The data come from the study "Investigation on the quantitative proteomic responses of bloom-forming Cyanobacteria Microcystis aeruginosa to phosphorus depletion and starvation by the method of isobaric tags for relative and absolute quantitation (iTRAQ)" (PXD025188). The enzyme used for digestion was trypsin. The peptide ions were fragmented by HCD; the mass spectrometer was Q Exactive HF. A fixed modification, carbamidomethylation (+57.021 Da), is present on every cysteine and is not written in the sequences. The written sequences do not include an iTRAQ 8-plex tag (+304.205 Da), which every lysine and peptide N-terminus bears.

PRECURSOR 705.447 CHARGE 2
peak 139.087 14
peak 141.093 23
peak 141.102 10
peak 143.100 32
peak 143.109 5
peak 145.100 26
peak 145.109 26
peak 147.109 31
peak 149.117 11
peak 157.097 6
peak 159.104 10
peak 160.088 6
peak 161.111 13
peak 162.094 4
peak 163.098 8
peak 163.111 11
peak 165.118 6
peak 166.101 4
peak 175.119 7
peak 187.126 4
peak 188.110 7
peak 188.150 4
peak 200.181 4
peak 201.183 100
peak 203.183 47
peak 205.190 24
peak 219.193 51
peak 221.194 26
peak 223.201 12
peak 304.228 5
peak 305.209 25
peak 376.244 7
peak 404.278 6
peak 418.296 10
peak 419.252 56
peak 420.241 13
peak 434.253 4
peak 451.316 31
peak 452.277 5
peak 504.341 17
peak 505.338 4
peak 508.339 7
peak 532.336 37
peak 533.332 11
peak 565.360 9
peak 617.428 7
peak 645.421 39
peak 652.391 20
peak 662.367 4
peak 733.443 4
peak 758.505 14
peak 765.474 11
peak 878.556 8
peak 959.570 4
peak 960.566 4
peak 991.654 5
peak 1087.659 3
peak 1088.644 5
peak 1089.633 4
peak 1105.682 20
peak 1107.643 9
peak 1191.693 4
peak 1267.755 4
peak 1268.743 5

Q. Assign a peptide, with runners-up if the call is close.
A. NLLISNK
Confidence: 0.99

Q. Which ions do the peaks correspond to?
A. whole tag (305.21); b1 (419.25); y1 (451.32); a2 (504.34); b2 (532.34); y2 (565.36); a3 (617.43); b3 (645.42); y3 (652.39); b4 (758.51); y4 (765.47); y5 (878.56); b6 (959.57); b6 iso1 (960.57)

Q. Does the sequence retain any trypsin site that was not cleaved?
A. Zero.

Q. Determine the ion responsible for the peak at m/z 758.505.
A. m/z 758.505 is labelled b4, which refers to the first 4 residues (NLLI), charge 1+.

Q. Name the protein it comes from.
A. Fe-S cluster assembly protein (sufD, B0JGC4), residues 355 to 361.